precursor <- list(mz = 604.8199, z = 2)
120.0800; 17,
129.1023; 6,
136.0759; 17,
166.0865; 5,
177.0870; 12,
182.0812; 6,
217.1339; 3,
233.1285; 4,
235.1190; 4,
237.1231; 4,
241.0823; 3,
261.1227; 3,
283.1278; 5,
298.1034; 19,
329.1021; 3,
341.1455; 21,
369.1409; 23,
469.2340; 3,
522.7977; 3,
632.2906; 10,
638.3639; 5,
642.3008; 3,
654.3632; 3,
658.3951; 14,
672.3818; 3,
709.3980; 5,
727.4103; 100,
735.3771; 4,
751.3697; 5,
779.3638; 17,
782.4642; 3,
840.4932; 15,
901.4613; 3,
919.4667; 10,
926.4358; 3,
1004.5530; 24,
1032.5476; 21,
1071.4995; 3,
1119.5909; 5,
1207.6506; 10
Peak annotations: 177.0870 -> y2; 727.4103 -> y7; 840.4932 -> y8; 241.0823 -> b2; 298.1034 -> b3; 369.1409 -> b4; 735.3771 -> b7; 919.4667 -> b9; 1032.5476 -> b10; 709.3980 -> y7-H2O; 901.4613 -> b9-H2O; 341.1455 -> a4; 1004.5530 -> a10; 638.3639 -> internal PRPSIS
Peptide: [Gln->pyro-Glu]-QEGALPRPSISA
ID confidence: 0.99
Molecular formula: C52H85N15O18 | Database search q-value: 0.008 | Protein's organism: Homo sapiens | Precursor neutral mass: 1207.625 Da
Likely interfering peptide: HPPHYFFTY, charge 2, m/z 604.78; its peaks: 182.0812 -> y1; 235.1190 -> b2; 283.1278 -> y2; 469.2340 -> b4; 632.2906 -> b5; 779.3638 -> b6; 926.4358 -> b7; 1071.4995 -> y8

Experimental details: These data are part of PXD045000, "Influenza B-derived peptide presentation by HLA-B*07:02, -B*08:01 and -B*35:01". The biological material was derived from Homo sapiens. Recorded for this sample: strain: C1R.B*35:01; material: B-lymphoblastoid cells; genotype: transfected with HLA-B*35:01; treatment: uninfected; extract: HLA class I peptides immunopurified with W6/32 antibody; fraction: pool 5. Enzyme field: none; sample not digested. MS used: Q Exactive.